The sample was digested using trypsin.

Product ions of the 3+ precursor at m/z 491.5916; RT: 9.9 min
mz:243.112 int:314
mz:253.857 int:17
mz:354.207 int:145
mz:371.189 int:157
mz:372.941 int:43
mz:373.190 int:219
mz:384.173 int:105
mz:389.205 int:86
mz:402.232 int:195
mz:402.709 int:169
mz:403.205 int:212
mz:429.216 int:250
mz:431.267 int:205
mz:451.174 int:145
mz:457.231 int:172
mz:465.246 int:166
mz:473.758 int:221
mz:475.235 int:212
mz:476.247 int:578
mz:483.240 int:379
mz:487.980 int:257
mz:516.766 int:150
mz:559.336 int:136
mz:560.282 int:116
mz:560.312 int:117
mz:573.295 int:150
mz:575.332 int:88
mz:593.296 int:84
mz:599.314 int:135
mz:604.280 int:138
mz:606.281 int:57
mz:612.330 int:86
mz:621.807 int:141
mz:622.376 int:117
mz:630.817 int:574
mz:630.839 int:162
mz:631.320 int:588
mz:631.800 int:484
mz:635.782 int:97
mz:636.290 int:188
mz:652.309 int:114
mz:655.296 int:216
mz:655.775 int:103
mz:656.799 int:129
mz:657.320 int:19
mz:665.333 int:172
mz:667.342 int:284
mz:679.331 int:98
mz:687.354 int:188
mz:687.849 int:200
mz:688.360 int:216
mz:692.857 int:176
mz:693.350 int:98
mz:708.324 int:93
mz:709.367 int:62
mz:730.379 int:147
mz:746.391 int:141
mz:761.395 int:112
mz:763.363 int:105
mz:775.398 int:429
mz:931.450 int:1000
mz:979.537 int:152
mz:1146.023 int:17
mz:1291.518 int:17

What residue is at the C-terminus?
The residue is arginine (R).

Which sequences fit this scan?
VIDEQLSEQGAKR
Probability correct: 99%

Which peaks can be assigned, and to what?
431.27,y4
559.34,y5
688.36,y6
775.40,y7
573.30,y10++
630.82,y11++
687.35,y12++
457.23,b4
621.81,y11-H2O++
631.32,y11++ 13C

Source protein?
NADPH--cytochrome P450 reductase (LOC104234621, A0A1U7X310, Nicotiana sylvestris), residues 192 to 204; number of other genes with the same peptide: 3.

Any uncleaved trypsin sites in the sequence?
The number of missed sites is 1: after K12.

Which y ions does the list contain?
y4, y5, y6, y7, y10, y11 and y12.

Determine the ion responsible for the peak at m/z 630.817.
Identity of m/z 630.817: y11++ - the last 11 residues (DEQLSEQGAKR), charge 2+.